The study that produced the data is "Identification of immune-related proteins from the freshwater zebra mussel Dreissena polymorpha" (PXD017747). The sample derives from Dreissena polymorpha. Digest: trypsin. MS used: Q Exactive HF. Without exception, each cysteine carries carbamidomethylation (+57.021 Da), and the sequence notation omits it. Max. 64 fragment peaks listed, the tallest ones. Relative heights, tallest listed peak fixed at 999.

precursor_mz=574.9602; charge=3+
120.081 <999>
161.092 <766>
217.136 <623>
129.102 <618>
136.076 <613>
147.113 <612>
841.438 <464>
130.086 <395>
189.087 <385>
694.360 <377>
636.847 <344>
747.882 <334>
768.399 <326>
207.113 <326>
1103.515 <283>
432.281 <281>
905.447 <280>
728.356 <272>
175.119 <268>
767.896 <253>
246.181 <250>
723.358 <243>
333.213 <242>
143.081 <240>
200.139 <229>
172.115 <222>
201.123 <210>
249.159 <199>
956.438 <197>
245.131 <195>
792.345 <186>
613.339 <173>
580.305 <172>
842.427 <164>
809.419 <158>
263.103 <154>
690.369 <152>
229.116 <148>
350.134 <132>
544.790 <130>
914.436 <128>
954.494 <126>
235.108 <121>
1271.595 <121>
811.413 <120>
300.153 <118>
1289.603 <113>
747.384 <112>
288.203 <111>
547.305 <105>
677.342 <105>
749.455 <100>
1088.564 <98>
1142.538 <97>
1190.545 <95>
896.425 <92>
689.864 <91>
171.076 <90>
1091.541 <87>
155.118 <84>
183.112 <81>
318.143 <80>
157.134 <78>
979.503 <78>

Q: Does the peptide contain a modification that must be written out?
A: No.

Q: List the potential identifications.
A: TSFDLAAQRADDVSVK
Assignment confidence: near certain

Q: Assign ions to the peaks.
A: 120.081 -> F immonium | 129.102 -> y1-H2O | 130.086 -> y1-NH3 | 147.113 -> y1 | 161.092 -> a2 | 171.076 -> b2-H2O | 189.087 -> b2 | 246.181 -> y2 | 300.153 -> DLA internal | 318.143 -> b3-H2O | 333.213 -> y3 | 350.134 -> SFD internal | 432.281 -> y4 | 544.790 -> y10++ | 547.305 -> y5 | 580.305 -> y11++ | 636.847 -> y12++ | 694.360 -> y13++ | 767.896 -> y14++ | 768.399 -> y14++ iso1 | 811.413 -> y15++ | 1088.564 -> y10

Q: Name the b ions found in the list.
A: b2.

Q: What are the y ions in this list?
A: y1, y2, y3, y4, y5, y10, y11, y12, y13, y14 and y15.

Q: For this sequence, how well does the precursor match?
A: We calculate m/z 574.9601, so the error is +0.2 ppm.

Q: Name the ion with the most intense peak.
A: What appears at m/z 120.081 is F immonium, namely the immonium ion of phenylalanine.